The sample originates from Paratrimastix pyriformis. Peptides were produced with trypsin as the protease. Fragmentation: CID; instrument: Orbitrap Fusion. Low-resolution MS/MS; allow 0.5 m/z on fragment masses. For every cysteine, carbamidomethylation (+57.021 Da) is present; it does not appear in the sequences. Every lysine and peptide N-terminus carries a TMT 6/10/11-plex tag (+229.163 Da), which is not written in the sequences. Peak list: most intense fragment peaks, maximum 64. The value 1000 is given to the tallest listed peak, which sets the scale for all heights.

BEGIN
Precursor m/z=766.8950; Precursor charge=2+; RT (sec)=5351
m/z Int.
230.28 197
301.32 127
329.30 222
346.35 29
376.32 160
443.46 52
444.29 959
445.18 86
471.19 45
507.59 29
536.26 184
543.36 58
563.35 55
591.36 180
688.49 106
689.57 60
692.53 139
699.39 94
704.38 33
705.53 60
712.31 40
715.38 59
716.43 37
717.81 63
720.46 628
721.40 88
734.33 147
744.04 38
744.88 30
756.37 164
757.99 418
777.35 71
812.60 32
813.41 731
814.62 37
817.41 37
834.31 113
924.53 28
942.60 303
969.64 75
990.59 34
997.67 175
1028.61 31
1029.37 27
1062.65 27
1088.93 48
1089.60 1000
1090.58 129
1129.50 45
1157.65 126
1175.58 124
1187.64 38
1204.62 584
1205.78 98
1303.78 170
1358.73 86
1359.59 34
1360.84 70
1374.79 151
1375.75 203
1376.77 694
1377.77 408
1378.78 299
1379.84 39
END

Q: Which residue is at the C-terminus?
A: It is lysine (K).

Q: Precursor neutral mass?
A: First m/z − 1.00728, then × 2: 1531.775 Da.

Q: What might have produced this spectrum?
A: VDFEGGYCK [almost certain, 99%]

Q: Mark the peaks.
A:
301.32 → a1
329.30 → b1
376.32 → y1
444.29 → b2
445.18 → b2 13C
536.26 → y2 or y7-H2O++
563.35 → a3
591.36 → b3
699.39 → y3
720.46 → b4
721.40 → b4 13C
756.37 → y4
757.99 → p-H2O++
777.35 → b5
813.41 → y5
817.41 → b6-NH3
924.53 → y6-H2O
942.60 → y6
969.64 → a7
997.67 → b7
1089.60 → y7
1090.58 → y7 13C
1129.50 → a8
1157.65 → b8
1187.64 → y8-NH3
1204.62 → y8
1205.78 → y8 13C

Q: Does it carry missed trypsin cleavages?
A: None.